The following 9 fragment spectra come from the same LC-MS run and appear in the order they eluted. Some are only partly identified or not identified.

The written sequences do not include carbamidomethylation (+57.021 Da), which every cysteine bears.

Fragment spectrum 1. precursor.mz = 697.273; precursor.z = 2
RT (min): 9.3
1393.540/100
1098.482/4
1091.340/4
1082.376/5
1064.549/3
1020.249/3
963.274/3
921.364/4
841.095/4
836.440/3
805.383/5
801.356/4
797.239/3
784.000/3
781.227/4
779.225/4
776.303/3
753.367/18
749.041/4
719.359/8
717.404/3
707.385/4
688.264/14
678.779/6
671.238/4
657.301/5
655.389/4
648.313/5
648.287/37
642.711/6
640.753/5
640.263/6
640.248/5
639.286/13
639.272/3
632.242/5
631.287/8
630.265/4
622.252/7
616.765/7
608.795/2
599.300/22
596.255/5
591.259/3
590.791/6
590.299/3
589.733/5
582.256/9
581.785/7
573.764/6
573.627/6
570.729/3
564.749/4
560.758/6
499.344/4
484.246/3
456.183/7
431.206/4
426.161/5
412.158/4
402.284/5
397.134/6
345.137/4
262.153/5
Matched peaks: 1393.540 precursor, 648.287 precursor-H3PO4 2+, 753.367 y6, 688.264 precursor-H2O 2+, 402.284 y3, 640.753 y10 2+ 13C, 648.313 y5-H2O, 589.733 y9 2+, 640.248 y10 2+, 655.389 y6-H3PO4, 345.137 b3, 499.344 y4, 1091.340 b9, 591.259 y10-H3PO4 2+, 797.239 b7-H3PO4
Peptide matches: {"NTEES(ph)SS(ph)PVRK": "65%", "NTEES(ph)S(ph)SPVRK": "20%", "NT(ph)EESSS(ph)PVRK": "5%"}
Observed mass: 1392.531 Da

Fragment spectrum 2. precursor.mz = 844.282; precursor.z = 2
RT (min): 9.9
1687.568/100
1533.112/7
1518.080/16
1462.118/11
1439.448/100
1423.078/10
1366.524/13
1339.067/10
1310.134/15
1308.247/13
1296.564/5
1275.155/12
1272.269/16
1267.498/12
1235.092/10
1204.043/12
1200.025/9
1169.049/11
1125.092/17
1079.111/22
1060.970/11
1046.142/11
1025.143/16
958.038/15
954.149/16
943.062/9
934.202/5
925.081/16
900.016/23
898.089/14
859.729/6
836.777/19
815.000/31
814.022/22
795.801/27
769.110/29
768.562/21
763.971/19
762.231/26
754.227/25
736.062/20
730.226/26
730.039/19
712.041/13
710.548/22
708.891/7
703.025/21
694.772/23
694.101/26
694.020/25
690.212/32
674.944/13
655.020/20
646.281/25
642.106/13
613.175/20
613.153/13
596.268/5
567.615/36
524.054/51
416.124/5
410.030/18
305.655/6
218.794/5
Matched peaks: 690.212 y5, 762.231 b12-H2O 2+, 613.153 b5
Peptide matches: {"T(ph)SNDDKQES(ph)CSEK": "25%", "T(ph)SNDDKQESCS(ph)EK": "20%", "TS(ph)NDDKQES(ph)CSEK": "5%", "TS(ph)NDDKQESCS(ph)EK": "5%"}
Observed mass: 1686.549 Da

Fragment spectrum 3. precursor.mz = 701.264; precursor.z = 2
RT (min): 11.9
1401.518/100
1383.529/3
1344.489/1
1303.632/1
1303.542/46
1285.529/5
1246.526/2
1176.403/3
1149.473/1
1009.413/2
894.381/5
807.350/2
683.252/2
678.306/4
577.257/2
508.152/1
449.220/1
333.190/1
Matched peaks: 1401.518 precursor, 894.381 y8, 678.306 y6, 1176.403 y10, 1009.413 y9, 807.350 y7, 577.257 y5, 1246.526 y12-H3PO4, 1149.473 y11-H3PO4, 1344.489 y12, 333.190 y3, 508.152 b5
Peptide matches: {"GPAS(ph)DSETEDASR": "90%"}
Formula: C50H81N16O29P | Calculated mass: 1400.5093 Da | Matched intensity: 68% | Cleavages seen: 8 of 12 | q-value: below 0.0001 | Observed mass: 1400.513 Da | Order not shown by the fragments: P2-A3, E9-D10, A11-R13

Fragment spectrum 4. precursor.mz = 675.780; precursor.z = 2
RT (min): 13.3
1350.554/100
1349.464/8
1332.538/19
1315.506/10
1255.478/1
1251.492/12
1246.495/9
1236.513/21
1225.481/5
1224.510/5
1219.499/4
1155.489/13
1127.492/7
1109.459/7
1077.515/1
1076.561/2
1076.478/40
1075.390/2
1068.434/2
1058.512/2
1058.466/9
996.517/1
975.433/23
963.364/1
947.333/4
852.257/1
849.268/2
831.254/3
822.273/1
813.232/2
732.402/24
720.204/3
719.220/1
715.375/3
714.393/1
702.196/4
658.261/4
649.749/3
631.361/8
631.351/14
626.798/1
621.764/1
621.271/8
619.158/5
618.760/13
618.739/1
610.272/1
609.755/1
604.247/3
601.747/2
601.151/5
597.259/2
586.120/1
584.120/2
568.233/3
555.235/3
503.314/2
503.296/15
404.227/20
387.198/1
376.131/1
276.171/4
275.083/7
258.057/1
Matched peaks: 1350.554 precursor, 1076.478 y8, 732.402 y6, 975.433 y7, 1236.513 y9, 404.227 y3, 503.296 y4, 631.351 y5, 618.760 y9 2+, 1058.466 y8-H2O, 275.083 b2, 619.158 b4, 601.151 b4-H2O, 947.333 b7, 1219.499 y9-NH3, 276.171 y2, 702.196 b5-H2O, 720.204 b5, 715.375 y6-NH3, 831.254 b6-NH3, 1075.390 b8, 376.131 b3, 258.057 b2-NH3, 714.393 y6-H2O, 626.798 precursor-H3PO4 2+, 387.198 y3-NH3, 609.755 y9-H2O 2+
Peptide matches: {"NCTY(ph)TQVQTR": "99%"}
Formula: C51H84N17O22PS | Calculated mass: 1349.5435 Da | Matched intensity: 67% | Cleavages seen: 8 of 9 | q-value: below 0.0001 | Observed mass: 1349.545 Da | Order not shown by the fragments: T9-R10

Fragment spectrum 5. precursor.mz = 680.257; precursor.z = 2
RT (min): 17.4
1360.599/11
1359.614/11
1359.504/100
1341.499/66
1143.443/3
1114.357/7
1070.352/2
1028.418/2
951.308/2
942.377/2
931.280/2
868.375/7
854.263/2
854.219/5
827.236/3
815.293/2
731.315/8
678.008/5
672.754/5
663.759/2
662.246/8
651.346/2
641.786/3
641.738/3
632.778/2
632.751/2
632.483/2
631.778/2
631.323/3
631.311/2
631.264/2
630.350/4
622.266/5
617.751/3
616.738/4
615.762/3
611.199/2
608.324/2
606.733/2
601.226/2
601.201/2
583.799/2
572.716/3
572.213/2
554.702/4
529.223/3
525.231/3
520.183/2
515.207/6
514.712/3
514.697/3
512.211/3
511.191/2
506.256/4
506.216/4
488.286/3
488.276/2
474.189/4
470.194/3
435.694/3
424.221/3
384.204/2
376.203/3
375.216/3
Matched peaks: 1359.504 precursor, 731.315 y5, 868.375 y6, 1114.357 b8, 854.219 b6-H2O, 1143.443 y8, 514.712 y7 2+, 488.286 y4, 1028.418 y7, 631.264 precursor-H3PO4 2+, 606.733 y9-H2O 2+, 572.213 y8 2+, 611.199 b5-H2O
Peptide matches: {"ESDCHY(ph)LEAR": "90%"}
Formula: C52H79N16O23PS | Calculated mass: 1358.4962 Da | Matched intensity: 39% | Cleavages seen: 6 of 9 | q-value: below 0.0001 | Observed mass: 1358.499 Da | Order not shown by the fragments: E1-S2, L7-E8, A9-R10

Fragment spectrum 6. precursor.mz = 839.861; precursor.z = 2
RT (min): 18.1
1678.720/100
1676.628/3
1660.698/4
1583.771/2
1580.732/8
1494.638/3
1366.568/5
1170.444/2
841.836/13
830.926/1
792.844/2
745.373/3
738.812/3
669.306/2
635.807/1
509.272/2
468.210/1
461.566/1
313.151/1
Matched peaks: 1678.720 precursor, 1366.568 y13, 738.812 y14-H2O 2+, 1494.638 y14, 509.272 b5, 1170.444 y11, 669.306 b6, 313.151 b3
Peptide matches: {"SPQPVCS(ph)PAGSEGTPK": "45%", "SPQPVCSPAGSEGT(ph)PK": "30%", "SPQPVCSPAGS(ph)EGTPK": "15%"}
Observed mass: 1677.707 Da

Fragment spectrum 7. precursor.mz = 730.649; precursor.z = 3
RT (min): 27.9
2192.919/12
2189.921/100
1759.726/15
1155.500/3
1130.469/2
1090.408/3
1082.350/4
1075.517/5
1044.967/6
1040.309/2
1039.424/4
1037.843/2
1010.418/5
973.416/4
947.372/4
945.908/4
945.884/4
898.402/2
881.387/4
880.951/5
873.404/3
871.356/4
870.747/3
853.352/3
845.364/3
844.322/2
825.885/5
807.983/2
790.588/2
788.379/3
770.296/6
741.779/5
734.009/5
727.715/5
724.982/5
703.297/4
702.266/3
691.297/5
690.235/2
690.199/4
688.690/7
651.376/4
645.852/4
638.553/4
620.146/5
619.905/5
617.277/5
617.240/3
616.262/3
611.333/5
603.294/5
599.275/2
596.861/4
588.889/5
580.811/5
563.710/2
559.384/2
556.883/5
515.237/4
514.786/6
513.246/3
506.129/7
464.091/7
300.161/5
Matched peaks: 2189.921 precursor, 1759.726 y14, 1010.418 y16 2+, 724.982 precursor-NH3 3+, 300.161 b3, 617.277 b5, 945.884 y15 2+, 871.356 y14-H2O 2+, 845.364 b7, 599.275 b5-H2O
Peptide matches: {"LGEMWNNTAADDKQPY(ph)EK": "85%", "LGEMWNNT(ph)AADDKQPYEK": "5%"}
Formula: C91H137N24O35PS | Calculated mass: 2188.9137 Da | Matched intensity: 40% | Cleavages seen: 5 of 17 | Observed mass: 2188.925 Da | Order not shown by the fragments: L1-G2, T8-K18

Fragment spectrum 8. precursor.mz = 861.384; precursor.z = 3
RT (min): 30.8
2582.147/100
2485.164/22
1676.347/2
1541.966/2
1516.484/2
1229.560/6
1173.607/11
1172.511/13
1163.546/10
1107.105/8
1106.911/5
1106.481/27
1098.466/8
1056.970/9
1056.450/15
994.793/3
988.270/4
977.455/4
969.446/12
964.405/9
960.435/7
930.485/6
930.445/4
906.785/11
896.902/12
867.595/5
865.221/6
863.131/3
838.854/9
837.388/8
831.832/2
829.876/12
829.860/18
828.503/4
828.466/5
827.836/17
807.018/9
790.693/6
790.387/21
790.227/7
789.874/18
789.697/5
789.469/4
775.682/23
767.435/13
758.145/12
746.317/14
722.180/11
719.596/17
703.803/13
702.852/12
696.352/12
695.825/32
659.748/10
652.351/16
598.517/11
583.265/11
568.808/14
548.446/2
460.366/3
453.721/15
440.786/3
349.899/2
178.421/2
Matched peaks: 2582.147 precursor, 1106.481 y20 2+, 789.874 b15-H3PO4 2+, 829.860 b15-H2O 2+, 453.721 y8 2+, 1163.546 y11, 838.854 b15 2+, 960.435 y9-NH3, 977.455 y9
Peptide matches: {"LEQTSVRDPS(ph)PEADAPVLGS(ph)PEK": "50%", "LEQTS(ph)VRDPSPEADAPVLGS(ph)PEK": "5%"}
Observed mass: 2581.130 Da

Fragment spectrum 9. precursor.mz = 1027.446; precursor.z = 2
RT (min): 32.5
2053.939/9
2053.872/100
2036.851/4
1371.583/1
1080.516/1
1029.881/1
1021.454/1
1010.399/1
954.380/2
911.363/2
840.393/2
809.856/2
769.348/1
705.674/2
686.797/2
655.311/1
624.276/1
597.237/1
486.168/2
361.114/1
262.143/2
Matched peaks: 2053.872 precursor, 954.380 b15 2+, 262.143 y2, 1371.583 y11, 1021.454 b8
Peptide matches: {"LEYNYNSHNVY(ph)IMADK": "65%", "LEY(ph)NYNSHNVYIMADK": "15%", "LEYNYNS(ph)HNVYIMADK": "5%"}
Observed mass: 2052.877 Da

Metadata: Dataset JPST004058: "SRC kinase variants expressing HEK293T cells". Material from Homo sapiens was analysed. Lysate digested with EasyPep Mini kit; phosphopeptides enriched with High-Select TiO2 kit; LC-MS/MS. The sample: strain: HEK293T; material: cell lysate; extract: TiO2 phosphopeptide enrichment. The sample was digested using trypsin.